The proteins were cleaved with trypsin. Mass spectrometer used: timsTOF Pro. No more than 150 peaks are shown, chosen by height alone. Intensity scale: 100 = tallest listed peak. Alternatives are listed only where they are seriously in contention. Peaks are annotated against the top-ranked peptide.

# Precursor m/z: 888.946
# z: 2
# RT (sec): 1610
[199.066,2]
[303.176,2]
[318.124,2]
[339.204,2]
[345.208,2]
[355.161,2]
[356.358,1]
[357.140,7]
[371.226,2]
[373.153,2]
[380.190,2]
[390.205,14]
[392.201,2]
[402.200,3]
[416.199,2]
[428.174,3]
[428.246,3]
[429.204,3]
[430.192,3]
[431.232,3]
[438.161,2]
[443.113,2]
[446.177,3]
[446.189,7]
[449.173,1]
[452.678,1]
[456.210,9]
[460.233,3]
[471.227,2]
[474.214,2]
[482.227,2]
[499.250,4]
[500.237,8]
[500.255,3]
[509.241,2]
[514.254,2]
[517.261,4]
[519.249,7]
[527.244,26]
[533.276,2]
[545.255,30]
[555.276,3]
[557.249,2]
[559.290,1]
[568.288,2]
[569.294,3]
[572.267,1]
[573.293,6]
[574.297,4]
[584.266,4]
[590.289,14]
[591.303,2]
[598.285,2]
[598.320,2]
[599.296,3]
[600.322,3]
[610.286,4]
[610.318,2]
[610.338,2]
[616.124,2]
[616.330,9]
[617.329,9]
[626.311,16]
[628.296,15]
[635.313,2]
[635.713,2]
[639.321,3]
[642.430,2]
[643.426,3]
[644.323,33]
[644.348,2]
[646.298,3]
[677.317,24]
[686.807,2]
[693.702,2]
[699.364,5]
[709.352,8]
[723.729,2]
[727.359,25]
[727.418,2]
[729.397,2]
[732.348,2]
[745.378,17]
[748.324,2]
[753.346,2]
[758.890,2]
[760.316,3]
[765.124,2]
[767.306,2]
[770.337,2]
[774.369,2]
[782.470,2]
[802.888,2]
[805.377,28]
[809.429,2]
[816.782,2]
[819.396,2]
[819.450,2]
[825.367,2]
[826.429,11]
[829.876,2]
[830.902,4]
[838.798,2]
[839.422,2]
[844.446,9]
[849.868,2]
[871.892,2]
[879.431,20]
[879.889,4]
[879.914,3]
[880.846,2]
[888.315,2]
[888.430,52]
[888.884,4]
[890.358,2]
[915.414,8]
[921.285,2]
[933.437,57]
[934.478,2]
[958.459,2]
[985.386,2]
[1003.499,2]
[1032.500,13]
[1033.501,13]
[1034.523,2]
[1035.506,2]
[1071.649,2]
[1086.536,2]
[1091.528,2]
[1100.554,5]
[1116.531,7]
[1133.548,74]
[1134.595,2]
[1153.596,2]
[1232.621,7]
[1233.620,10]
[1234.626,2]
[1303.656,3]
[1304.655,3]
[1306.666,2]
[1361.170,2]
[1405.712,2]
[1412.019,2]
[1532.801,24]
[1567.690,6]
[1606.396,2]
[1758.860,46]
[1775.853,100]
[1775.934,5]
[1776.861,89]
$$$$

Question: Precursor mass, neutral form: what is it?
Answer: Multiplying (m/z − 1.00728) by 2 gives a neutral mass of 1775.877 Da.

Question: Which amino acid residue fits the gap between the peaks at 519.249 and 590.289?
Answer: Observed difference: 71.040. Matching residue: alanine (A). Residue mass: 71.037.

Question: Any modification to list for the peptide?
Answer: The answer is no.

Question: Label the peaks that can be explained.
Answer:
y2	303.18
y3	390.21
y4	519.25
y5	590.29
y6	677.32
y7	805.38
y8	933.44
y9	1032.50
y10	1133.55
y11	1232.62
y12	1303.66
b5	474.21
b6	545.26
b7	644.32
b8	745.38
b9	844.45
b11	1100.55
y5-H2O	572.27
y8-H2O	915.41
y10-NH3	1116.53
y16-NH3 2+	830.90
b4-H2O	355.16
b5-H2O	456.21
b6-H2O	527.24
b7-H2O	626.31
b8-H2O	727.36
b9-H2O	826.43
a6	517.26
a7	616.33
parent	1776.86
internal-AVTV	371.23
internal-VTVQ	428.25
y9 M+1	1033.50
y11 M+1	1233.62
y11 M+2	1234.63
y12 M+1	1304.66

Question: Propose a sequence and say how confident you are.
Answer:
1. VGSETAVTVQQSAESQR [90%]

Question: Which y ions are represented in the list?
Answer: y2, y3, y4, y5, y6, y7, y8, y9, y10, y11 and y12.

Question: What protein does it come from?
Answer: Sex hormone-binding globulin beta form (SHBGb, A5JUT5, Oncorhynchus mykiss), residues 143 to 159 (not unique: other genes encoding it, 1).

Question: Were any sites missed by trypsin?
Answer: No missed cleavages.

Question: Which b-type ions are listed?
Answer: b5, b6, b7, b8, b9 and b11.